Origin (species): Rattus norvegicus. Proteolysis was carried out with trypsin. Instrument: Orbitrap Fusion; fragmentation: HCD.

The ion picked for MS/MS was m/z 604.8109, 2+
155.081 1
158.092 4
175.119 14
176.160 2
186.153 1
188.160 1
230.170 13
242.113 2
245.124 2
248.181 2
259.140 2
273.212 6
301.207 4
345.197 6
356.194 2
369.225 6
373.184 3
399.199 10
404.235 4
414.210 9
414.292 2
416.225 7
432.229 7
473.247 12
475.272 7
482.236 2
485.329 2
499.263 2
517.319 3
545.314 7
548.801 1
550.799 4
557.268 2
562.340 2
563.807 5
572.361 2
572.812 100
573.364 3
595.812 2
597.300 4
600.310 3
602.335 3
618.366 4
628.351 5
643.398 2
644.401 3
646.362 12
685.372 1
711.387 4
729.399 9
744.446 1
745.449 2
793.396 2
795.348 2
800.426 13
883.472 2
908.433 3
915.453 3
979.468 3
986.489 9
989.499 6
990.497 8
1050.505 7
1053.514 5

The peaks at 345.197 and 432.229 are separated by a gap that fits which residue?
It works out to 87.032, which fits serine (S) (residue mass 87.032).

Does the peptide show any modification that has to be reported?
Yes, it bears a TMT 6/10/11-plex tag on the N-terminus and oxidation on M5.

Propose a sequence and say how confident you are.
{"[TMT6plex]-DSLTM[Oxidation]PGSR": "high, 99%"}

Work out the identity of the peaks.
572.812 prec-CH4SO^2+ | 175.119 y1 | 230.170 intact tag | 800.426 y8-CH4SO | 646.362 b4 | 399.199 y4-NH3 | 729.399 b5-CH4SO | 545.314 b3 | 416.225 y4 | 432.229 b2 | 345.197 b1 | 628.351 b4-H2O | 158.092 y1-NH3 | 618.366 a4 | 404.235 a2 | 517.319 a3 | 600.310 y6-CH4SO | 499.263 y5-CH4SO | 245.124 y2-NH3 | 883.472 b7-CH4SO | 242.113 internal PGS | 793.396 b5

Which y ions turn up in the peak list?
y1 and y4.

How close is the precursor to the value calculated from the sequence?
Calculation gives m/z 604.8108, hence an error of +0.2 ppm.

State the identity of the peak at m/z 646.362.
At m/z 646.362 the ion is b4, which denotes the first 4 residues (DSLT), charge 1+.

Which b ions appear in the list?
b1, b2, b3, b4 and b5.